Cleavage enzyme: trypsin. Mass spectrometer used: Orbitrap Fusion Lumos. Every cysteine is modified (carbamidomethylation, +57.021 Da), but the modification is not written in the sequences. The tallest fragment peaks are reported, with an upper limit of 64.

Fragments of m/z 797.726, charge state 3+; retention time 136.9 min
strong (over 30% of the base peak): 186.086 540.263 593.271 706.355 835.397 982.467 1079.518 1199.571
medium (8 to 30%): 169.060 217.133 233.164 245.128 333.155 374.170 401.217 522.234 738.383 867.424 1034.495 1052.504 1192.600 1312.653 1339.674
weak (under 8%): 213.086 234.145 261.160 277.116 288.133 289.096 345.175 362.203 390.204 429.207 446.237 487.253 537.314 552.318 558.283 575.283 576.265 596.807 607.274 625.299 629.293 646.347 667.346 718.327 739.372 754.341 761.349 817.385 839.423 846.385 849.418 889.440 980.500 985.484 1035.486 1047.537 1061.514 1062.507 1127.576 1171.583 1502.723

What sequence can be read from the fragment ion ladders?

Converting the precursor at m/z 797.726 (3+) to neutral mass gives 2390.156 Da.

y ions read from the C-terminal end; the starting point is water plus a proton (19.018):
y2 234.145: +215.127 = perhaps K + S (order unknown)
y3 362.203: +128.058 = Q
y4 522.234: +160.031 = C(+57.02)
y5 593.271: +71.037 = A
y6 706.355: +113.084 = L/I
y7 835.397: +129.042 = E
y8 982.467: +147.070 = F
y9 1079.518: +97.051 = P
y10 1192.600: +113.082 = L/I
y11 1339.674: +147.074 = F
y12 1502.723: +163.049 = Y
Difference between MH+ and the last y ion: 888.44 = an unread stretch

Start at 1.007 (a proton) and follow the b series from the N-terminus:
b2 186.086: +185.079 = perhaps A + N, or G + Q (order unknown)
b3 333.155: +147.069 = F
b4 446.237: +113.082 = L/I
b5 575.283: +129.046 = E
b 761.349: +186.066 = perhaps W, or A + D, or E + G (order unknown)
b 889.440: +128.091 = K
b 1052.504: +163.064 = Y
b 1199.571: +147.067 = F
b 1312.653: +113.082 = L/I

The steps fix [185.079]FLE[186.066]KYFLPFELACQ[215.127], where a mass stands for residues that they leave open. Each L may be isoleucine.

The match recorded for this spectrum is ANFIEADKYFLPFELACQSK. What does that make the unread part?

AN weighs 185.080, for the gap of 185.079.
AD weighs 186.064, for the gap of 186.066.
SK weighs 215.127, for the gap of 215.127.
Its calculated mass is 2390.162 Da, and the precursor gives 2390.156.

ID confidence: 0.99
Annotation: 234.145 is y2, 362.203 is y3, 522.234 is y4, 593.271 is y5, 706.355 is y6, 835.397 is y7, 982.467 is y8, 1079.518 is y9, 540.263 is y9++, 1192.600 is y10, 596.807 is y10++, 1339.674 is y11, 1502.723 is y12, 186.086 is b2, 333.155 is b3, 446.237 is b4, 575.283 is b5, 761.349 is b7, 889.440 is b8, 1052.504 is b9, 1199.571 is b10, 1312.653 is b11, 345.175 is y3-NH3, 288.133 is y5-H2O++, 817.385 is y7-H2O, 1061.514 is y9-H2O, 169.060 is b2-NH3, 629.293 is b6-NH3, 1034.495 is b9-H2O, 1035.486 is b9-NH3, 1171.583 is a10, 217.133 is PF-CO internal, 233.164 is FI-CO internal, 245.128 is PF internal, 261.160 is FI internal, 277.116 is FE internal, 289.096 is CQ internal, 374.170 is PFE internal, 390.204 is FIE internal, 487.253 is LPFE internal, 552.318 is KYFL internal